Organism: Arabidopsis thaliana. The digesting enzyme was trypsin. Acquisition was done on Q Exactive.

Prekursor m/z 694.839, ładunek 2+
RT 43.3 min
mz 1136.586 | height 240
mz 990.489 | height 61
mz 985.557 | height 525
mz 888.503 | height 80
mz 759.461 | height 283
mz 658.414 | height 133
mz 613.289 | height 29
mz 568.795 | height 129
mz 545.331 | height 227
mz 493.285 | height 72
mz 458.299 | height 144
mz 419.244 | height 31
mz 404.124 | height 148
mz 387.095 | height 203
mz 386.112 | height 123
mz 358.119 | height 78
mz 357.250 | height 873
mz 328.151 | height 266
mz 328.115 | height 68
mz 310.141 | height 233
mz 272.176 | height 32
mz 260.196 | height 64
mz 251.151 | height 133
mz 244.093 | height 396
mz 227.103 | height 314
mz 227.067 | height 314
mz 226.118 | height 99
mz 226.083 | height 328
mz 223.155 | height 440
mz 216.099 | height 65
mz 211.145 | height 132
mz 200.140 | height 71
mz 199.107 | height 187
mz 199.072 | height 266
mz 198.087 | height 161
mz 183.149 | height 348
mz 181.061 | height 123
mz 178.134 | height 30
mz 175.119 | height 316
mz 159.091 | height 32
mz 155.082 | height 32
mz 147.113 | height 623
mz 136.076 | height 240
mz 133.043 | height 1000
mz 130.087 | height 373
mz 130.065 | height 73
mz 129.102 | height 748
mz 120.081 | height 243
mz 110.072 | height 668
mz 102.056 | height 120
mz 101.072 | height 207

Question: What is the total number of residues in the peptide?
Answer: 12 residues in total.

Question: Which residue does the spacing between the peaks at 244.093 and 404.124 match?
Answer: The spacing of 160.031 matches cysteine (C) with carbamidomethylation, whose residue mass is 160.031.

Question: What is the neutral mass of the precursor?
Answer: (m/z − 1.00728) × 2 = 1387.663 Da.

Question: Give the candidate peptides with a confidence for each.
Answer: QDC(cam)PETLSTPIK
Confidence: firm, 99%
Could also be: nothing close

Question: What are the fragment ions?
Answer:
y1 +K: 147.113
y2 +I: 260.196
y3 +P: 357.250
y4 +T: 458.299
y5 +S: 545.331
y6 +L: 658.414
y7 +T: 759.461
y8 +E: 888.503
y9 +P: 985.557
y9^2: 493.285
b2 +QD: 244.093
b3 +C(cam): 404.124
y1-H2O: 129.102
y1-NH3: 130.087
b2-H2O: 226.083
b2-NH3: 227.067
b3-H2O: 386.112
b3-NH3: 387.095
a1: 101.072
a2: 216.099
int PI-CO: 183.149
int TP: 199.107
int PI: 211.145
int PE: 227.103
int PET-H2O: 310.141
int PET: 328.151
immonium E: 102.056
immonium C(cam): 133.043

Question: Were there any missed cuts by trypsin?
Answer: No missed cleavages.

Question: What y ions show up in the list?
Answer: y1, y2, y3, y4, y5, y6, y7, y8 and y9.